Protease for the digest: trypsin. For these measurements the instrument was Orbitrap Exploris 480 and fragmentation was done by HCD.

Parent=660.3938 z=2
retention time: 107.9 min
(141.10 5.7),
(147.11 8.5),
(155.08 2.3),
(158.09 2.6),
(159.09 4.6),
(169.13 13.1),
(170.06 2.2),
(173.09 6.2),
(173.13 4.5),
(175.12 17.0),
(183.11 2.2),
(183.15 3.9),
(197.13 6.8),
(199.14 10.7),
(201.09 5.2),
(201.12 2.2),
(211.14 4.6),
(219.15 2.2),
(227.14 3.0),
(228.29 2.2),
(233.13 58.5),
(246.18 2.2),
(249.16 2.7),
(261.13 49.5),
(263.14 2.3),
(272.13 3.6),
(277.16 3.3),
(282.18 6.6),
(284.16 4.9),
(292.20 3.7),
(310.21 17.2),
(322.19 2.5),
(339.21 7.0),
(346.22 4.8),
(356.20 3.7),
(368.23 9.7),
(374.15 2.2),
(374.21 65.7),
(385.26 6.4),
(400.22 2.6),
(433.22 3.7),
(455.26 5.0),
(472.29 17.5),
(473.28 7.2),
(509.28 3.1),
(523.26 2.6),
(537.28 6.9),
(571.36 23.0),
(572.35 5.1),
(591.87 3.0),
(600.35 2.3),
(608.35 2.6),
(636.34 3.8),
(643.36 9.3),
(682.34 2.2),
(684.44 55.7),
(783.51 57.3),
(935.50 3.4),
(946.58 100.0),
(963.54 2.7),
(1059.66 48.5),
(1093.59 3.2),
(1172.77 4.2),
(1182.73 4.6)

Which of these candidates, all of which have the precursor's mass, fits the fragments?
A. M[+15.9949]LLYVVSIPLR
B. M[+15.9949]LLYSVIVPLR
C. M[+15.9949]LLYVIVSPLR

M[+15.9949]LLYVIVSPLR, listed as C.

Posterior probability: 99%
Assignments: y1-17 at 158.09, y1 at 175.12, internal PL-28 at 183.15, b2-64 at 197.13, internal PL at 211.14, a2 at 233.13, internal LY-28 at 249.16, b2 at 261.13, internal YV at 263.14, internal LY at 277.16, internal VSP at 284.16, b3-64 at 310.21, a3 at 346.22, b3-18 at 356.20, y3-17 at 368.23, b3 at 374.21, y3 at 385.26, y4-17 at 455.26, y4 at 472.29, a4 at 509.28, b4 at 537.28, y5 at 571.36, a5 at 608.35, b5 at 636.34, y6 at 684.44, y7 at 783.51, y8 at 946.58, y9 at 1059.66